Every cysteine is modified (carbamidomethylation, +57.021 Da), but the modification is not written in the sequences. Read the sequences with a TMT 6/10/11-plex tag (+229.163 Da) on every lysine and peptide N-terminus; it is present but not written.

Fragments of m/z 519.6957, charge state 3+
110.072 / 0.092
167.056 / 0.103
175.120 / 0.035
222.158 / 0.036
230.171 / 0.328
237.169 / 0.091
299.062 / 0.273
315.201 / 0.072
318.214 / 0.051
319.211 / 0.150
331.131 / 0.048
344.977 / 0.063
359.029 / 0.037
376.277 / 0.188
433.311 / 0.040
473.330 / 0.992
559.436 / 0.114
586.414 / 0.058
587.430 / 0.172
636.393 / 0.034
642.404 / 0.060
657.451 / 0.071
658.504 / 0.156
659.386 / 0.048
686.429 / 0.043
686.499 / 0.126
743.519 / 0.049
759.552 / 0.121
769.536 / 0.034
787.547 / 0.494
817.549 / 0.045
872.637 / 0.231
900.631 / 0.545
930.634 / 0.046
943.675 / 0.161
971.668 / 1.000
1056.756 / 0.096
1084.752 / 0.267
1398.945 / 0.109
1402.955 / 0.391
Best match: KVTLAIPK
Match probability: 0.99
Molecular formula: C65[13C]12H136N13[15N]3O16 | Calculated mass: 1556.0634 Da | Precursor error: +1.2 ppm | Matched intensity: 74% | Backbone bonds with an ion: 7 of 7 | Precursor neutral mass: 1556.065 Da | Residues whose order the peaks leave open: none
Interpreted peaks:
m/z 230.17: whole tag
m/z 237.17: y2^2+
m/z 376.28: y1
m/z 473.33: y2
m/z 559.44: a1
m/z 586.41: y3
m/z 587.43: b1
m/z 657.45: y4
m/z 658.50: a2
m/z 686.50: b2
m/z 759.55: a3
m/z 769.54: b3-H2O
m/z 787.55: b3
m/z 872.64: a4
m/z 900.63: b4
m/z 943.68: a5
m/z 971.67: b5
m/z 1056.76: a6
m/z 1084.75: b6

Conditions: The sample comes from Cupriavidus necator H16. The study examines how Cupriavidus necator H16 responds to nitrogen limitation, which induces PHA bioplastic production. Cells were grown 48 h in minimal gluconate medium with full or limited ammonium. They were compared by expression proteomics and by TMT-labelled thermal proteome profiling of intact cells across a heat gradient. Sample conditions: strain: H16; material: cells. Digested with trypsin. Acquisition was done on Q Exactive. Charge deconvolution was applied to those fragments whose charge was readable.